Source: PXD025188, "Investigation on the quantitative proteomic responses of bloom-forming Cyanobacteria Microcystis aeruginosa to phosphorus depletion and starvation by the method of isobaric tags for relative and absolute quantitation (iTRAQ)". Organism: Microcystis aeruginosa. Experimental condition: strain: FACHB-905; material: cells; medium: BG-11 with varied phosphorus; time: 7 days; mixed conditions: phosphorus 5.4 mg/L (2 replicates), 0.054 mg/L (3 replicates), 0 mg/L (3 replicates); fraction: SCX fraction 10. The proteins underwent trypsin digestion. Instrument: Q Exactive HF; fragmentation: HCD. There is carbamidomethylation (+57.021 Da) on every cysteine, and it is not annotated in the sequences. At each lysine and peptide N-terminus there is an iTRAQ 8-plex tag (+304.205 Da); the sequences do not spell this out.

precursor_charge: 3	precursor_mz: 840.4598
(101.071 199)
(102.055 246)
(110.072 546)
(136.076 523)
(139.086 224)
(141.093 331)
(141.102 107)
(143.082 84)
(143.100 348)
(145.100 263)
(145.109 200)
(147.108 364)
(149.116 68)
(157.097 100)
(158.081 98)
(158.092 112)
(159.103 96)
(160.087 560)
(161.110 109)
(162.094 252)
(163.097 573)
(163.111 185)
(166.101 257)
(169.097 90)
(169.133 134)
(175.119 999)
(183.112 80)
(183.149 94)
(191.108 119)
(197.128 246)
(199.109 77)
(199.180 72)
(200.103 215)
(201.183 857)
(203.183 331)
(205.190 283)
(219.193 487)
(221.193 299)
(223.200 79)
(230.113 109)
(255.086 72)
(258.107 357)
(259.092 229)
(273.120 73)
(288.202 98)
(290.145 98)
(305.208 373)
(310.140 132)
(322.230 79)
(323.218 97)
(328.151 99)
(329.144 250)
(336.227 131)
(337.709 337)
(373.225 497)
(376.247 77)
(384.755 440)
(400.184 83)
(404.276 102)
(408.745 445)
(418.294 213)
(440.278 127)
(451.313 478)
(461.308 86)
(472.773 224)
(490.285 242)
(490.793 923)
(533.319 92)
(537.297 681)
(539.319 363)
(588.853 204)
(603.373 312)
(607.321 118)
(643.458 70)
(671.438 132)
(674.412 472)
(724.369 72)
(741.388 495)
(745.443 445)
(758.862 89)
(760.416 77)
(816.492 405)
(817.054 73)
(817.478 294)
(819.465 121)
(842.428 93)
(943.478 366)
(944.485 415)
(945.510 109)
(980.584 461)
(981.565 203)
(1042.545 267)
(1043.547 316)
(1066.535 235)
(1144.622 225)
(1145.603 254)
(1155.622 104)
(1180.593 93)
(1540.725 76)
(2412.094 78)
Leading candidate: RPIPPDPVYNSCLVSMTIR (90%)
Backbone bonds with an ion: 12 of 18
Taxon: Microcystis aeruginosa
Order taken from the database: P2-I3, P5-D6, S11-C12, L13-V14, S15-T17
Fragment matches:
- 136.076: immonium Y
- 158.092: y1-NH3
- 175.119: y1
- 288.202: y2
- 310.140: PPD internal
- 336.227: b3++
- 376.247: b4-NH3++
- 384.755: b4++
- 461.308: b1
- 490.793: b6++
- 539.319: b7++
- 588.853: b8++
- 607.321: y5
- 643.458: a3
- 671.438: b3
- 819.465: y7
- 842.428: b12-NH3++
- 980.584: b6
- 1066.535: y9
- 1180.593: y10